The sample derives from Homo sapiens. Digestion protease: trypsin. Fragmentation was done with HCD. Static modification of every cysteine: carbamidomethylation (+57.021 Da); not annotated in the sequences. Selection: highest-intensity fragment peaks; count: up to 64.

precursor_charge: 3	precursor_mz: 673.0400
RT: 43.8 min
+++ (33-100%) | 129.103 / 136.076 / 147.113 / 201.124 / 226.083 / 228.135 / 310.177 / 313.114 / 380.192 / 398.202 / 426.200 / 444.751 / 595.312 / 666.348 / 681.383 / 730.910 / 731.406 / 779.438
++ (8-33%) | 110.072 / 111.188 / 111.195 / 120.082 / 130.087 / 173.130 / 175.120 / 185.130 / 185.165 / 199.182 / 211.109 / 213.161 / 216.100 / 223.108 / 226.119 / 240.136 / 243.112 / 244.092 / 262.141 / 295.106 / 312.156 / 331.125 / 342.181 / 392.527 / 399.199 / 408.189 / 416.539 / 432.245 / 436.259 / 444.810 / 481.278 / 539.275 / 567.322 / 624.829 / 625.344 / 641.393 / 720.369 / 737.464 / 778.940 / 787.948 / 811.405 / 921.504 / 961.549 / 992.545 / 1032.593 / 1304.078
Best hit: ENSLLVLDTASHSIKVYK 0.99
Modified residues: none
Formula: C90H149N23O29
Calculated monoisotopic mass: 2016.0892 Da
Intensity explained: 47%
Bonds covered: 11 of 17
Neutral mass: 2016.098 Da
Fragment annotation: immonium H 110.072 | y1-H2O 129.103 | y1-NH3 130.087 | immonium Y 136.076 | y1 147.113 | a2 216.100 | b2-H2O 226.083 | b2 244.092 | y2 310.177 | b3-H2O 313.114 | b3 331.125 | b4-H2O 426.200 | y8 2+ 481.278 | b5-H2O 539.275 | y10 2+ 567.322 | y11 2+ 624.829 | y12 2+ 681.383 | y13 2+ 730.910 | y13 2+ M+1 731.406 | y6 737.464 | y14-NH3 2+ 778.940 | y8 961.549 | y9 1032.593